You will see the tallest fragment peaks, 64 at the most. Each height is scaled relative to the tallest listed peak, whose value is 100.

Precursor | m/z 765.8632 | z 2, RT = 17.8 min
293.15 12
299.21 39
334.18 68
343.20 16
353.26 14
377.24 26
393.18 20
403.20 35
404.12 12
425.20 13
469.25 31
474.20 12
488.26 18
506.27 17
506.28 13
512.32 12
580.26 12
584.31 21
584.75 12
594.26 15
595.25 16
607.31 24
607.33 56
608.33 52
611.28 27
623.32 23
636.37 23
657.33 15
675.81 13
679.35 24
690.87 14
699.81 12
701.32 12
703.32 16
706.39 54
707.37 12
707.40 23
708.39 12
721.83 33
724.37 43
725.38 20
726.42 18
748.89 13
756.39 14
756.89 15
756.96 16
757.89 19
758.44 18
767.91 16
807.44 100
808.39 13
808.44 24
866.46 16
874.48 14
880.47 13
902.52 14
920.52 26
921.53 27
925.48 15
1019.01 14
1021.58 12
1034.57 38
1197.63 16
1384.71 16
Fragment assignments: 334.18: b3; 377.24: y3; 469.25: a4; 488.26: y4-18; 506.27: y4; 594.26: b5-17; 607.33: y5; 611.28: b5; 706.39: y6; 724.37: b6; 725.38: b6+i; 756.96: parent-18(2+); 807.44: y7; 902.52: y8-18; 920.52: y8; 1034.57: y9; 1197.63: y10
Sequence: FADYNLTVTEAMR
Match probability: 0.99
Other candidates: none found
PTMs: none | Calculated monoisotopic mass: 1529.7184 Da | Error: -4.3 ppm | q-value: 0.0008 | Species: Saccharomyces cerevisiae | Neutral mass: 1529.712 Da | Order taken from the database: F1-D3, A11-R13

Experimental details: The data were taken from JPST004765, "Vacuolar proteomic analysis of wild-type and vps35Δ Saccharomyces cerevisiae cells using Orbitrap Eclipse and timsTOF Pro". Sampled organism(s): Saccharomyces cerevisiae. The sample: strain: BY4741; material: isolated vacuoles; genotype: vps35 deletion; time: stationary phase. The peptides result from digestion with trypsin. Fragment masses are of low resolution, good to about 0.5 m/z.